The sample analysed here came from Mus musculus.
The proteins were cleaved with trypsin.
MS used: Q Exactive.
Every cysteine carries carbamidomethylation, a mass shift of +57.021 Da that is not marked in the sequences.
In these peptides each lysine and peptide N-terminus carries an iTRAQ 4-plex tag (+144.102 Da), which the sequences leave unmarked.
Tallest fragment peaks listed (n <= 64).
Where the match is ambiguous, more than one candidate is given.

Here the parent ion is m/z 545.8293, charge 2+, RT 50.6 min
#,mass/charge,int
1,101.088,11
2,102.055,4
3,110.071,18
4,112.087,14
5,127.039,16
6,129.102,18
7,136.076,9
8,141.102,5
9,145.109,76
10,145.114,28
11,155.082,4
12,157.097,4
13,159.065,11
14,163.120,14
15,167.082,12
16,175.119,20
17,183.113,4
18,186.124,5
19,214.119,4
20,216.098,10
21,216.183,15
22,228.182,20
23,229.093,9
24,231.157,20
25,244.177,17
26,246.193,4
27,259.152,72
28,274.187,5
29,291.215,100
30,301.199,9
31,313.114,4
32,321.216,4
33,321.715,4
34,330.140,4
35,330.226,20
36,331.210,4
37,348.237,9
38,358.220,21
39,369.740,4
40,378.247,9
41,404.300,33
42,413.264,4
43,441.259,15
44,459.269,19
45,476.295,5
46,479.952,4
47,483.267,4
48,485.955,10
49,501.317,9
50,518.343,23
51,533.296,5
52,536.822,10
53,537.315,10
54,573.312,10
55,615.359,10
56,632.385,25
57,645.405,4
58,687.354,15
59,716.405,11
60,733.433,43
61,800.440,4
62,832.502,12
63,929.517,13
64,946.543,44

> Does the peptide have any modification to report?
No.

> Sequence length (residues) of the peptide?
7 residues in total.

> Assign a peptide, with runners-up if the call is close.
NVTNNLK
Conf.: 0.99

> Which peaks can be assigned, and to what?
intact tag (145.11), internal TN (216.10), internal NN (229.09), a1 (231.16), b1 (259.15), y1-NH3 (274.19), y1 (291.22), internal TNN (330.14), a2 (330.23), b2 (358.22), y2 (404.30), b3-H2O (441.26), b3 (459.27), y3-NH3 (501.32), y3 (518.34), prec-H2O++ (536.82), prec-NH3++ (537.32), b4 (573.31), y4-NH3 (615.36), y4 (632.39), b5 (687.35), y5-NH3 (716.41), y5 (733.43), b6 (800.44), y6 (832.50)

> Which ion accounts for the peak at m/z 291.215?
m/z: 291.215 | Ion: y1 | Description: the last residue (K), charge 1+

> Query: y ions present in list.
y1, y2, y3, y4, y5 and y6.